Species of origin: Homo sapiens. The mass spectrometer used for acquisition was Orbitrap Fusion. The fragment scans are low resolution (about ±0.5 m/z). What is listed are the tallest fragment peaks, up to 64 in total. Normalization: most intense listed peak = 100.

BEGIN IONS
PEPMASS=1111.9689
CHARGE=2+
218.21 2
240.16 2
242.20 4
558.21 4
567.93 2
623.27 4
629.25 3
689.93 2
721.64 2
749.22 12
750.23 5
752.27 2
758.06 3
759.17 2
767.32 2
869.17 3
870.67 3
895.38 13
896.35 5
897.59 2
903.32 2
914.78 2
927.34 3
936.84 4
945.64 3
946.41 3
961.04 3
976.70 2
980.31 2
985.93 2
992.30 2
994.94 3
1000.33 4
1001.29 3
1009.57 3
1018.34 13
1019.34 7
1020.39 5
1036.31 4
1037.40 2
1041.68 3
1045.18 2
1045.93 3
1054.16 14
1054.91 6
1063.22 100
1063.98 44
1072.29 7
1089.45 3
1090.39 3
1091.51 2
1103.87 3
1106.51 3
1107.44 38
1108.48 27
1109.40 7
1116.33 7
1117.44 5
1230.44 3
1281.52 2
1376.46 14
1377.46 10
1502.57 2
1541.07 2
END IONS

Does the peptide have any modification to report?
Yes, the peptide carries a heavy SILAC label on K1, phosphorylation on S7 and a heavy SILAC label on R20.

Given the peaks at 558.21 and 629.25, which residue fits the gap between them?
Observed difference: 71.04. Matching residue: alanine (A). Residue mass: 71.04.

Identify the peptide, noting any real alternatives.
* K(+8)VEEEGS(ph)PGDPDHEASTQGR(+10) (prob. 99%)

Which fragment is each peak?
[(242.20, "y2"), (558.21, "y5"), (629.25, "y6"), (895.38, "y8"), (1107.44, "y10"), (1376.46, "y13"), (623.27, "b5"), (1116.33, "b10"), (992.30, "y9-H2O"), (1089.45, "y10-H2O"), (1502.57, "y15-H3PO4"), (218.21, "b2-H2O"), (749.22, "b7-H3PO4"), (927.34, "b8-NH3"), (903.32, "b9-H3PO4"), (1018.34, "b10-H3PO4"), (1230.44, "b12-H3PO4"), (1063.22, "precursor-H3PO4++"), (750.23, "b7-H3PO4 isotope"), (896.35, "y8 isotope"), (1019.34, "b10-H3PO4 isotope"), (1108.48, "y10 isotope"), (1117.44, "b10 isotope"), (1377.46, "y13 isotope")]

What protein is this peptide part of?
Opioid growth factor receptor (OGFR, Q9NZT2), residues 309 to 328.